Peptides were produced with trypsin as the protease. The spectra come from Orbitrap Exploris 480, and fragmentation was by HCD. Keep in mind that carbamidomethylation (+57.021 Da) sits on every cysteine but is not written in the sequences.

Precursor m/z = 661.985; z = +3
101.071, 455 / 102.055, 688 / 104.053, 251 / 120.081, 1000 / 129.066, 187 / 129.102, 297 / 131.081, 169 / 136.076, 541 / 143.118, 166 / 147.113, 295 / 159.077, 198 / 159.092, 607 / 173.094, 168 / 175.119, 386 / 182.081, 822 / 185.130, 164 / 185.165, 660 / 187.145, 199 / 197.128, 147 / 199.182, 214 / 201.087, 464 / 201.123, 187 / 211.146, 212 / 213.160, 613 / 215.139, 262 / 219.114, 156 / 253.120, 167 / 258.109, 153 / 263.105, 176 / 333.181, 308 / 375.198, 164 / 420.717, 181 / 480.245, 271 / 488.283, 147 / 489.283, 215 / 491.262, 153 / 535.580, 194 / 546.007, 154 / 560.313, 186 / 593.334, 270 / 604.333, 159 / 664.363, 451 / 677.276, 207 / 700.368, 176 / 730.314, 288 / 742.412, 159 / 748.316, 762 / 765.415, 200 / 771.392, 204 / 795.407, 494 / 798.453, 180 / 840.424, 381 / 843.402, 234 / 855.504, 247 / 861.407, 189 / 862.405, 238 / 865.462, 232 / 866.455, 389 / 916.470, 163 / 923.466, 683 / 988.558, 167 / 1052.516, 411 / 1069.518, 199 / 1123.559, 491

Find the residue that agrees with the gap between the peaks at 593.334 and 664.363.
The gap is 71.029, which matches alanine (A), residue mass 71.037.

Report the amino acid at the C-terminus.
K = lysine.

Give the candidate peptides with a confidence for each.
LM(+15.99)SVDDAIAEGAMALFGEK
Assignment confidence: 99%

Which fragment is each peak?
y1 at 147.113 | y3 at 333.181 | y4 at 480.245 | y5 at 593.334 | y6 at 664.363 | y7 at 795.407 | y8 at 866.455 | y9 at 923.466 | y10 at 1052.516 | y11 at 1123.559 | y17(2+) at 862.405 | b6 at 677.276 | b7 at 748.316 | b8 at 861.407 | y1-H2O at 129.102 | b2-CH4SO at 197.128 | b7-H2O at 730.314 | b8-H2O at 843.402 | internal-AEG at 258.109 | E immonium at 102.055 | M immonium at 104.053 | F immonium at 120.081

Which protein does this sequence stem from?
Alanine--tRNA ligase (alaS, Q1MFZ9, Rhizobium johnstonii), residues 628 to 646; it is shared, with other genes numbering 1.

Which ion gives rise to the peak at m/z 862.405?
m/z: 862.405 | Ion: y17(2+) | Description: the last 17 residues (SVDDAIAEGAMALFGEK), charge 2+